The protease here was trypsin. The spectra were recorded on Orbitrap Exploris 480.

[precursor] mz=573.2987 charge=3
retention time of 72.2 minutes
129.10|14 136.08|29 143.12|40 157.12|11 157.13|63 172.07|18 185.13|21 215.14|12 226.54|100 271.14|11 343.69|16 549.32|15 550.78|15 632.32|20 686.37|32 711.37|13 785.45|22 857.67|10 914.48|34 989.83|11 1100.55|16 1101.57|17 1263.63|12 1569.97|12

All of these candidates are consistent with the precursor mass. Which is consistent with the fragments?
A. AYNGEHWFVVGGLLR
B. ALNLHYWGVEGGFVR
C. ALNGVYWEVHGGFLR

Answer C: ALNGVYWEVHGGFLR. Tally of matched b and y ions: 0 for A, 2 for B and 10 for C.

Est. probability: 99%
Fragment ions: {"549.32": "y5", "686.37": "y6 +H", "343.69": "y6^2", "785.45": "y7 +V", "914.48": "y8 +E", "1100.55": "y9 +W", "550.78": "y9^2", "1263.63": "y10 +Y", "632.32": "y10^2", "185.13": "b2 +AL", "157.13": "a2", "172.07": "int NG", "271.14": "int NGV", "136.08": "immonium Y"}